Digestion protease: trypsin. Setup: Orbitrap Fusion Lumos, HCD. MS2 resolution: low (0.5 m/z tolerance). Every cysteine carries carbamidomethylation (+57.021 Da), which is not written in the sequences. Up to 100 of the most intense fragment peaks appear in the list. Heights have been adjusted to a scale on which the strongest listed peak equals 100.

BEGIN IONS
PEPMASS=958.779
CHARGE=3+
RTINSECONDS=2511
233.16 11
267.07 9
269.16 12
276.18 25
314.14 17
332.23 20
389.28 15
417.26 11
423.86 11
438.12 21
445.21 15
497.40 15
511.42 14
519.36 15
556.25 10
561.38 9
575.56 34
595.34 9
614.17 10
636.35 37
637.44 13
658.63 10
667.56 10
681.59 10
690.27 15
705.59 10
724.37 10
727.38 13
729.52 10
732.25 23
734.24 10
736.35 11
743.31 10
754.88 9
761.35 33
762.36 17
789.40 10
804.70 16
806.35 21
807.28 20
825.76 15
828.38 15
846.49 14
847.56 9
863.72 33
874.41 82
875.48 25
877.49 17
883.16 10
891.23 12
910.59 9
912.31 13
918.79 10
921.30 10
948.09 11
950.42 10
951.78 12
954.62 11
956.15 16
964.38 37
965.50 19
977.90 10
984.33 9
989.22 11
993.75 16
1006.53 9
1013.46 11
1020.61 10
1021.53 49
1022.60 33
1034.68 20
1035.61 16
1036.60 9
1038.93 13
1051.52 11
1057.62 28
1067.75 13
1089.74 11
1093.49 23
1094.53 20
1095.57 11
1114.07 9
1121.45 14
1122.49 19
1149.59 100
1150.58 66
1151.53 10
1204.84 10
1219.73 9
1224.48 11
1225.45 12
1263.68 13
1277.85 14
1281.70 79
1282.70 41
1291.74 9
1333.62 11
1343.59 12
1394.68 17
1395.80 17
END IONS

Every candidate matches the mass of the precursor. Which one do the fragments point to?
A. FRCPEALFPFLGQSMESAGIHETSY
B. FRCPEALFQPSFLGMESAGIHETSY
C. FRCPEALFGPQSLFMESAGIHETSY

B fits best.

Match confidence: 99%
Peak annotations: 1149.59 (b9), 874.41 (b7), 1281.70 (y12), 1150.58 (b9 M+1), 1021.53 (b8), 1282.70 (y12 M+1), 964.38 (y9), 636.35 (y5), 575.56 (b9++), 863.72 (y16++), 1022.60 (b8 M+1), 761.35 (b6), 1057.62 (y19++), 276.18 (a2), 875.48 (b7 M+1), 1093.49 (y10), 806.35 (y7), 1094.53 (y10 M+1), 965.50 (y9 M+1), 1395.80 (y13 M+1), 762.36 (b6 M+1), 877.49 (y8), 1394.68 (y13), 956.15 (b16++), 690.27 (b5), 846.49 (a7), 511.42 (b8++), 637.44 (y5 M+1), 269.16 (y2), 1333.62 (b11), 1224.48 (y11), 743.31 (b6-H2O), 667.56 (b11++)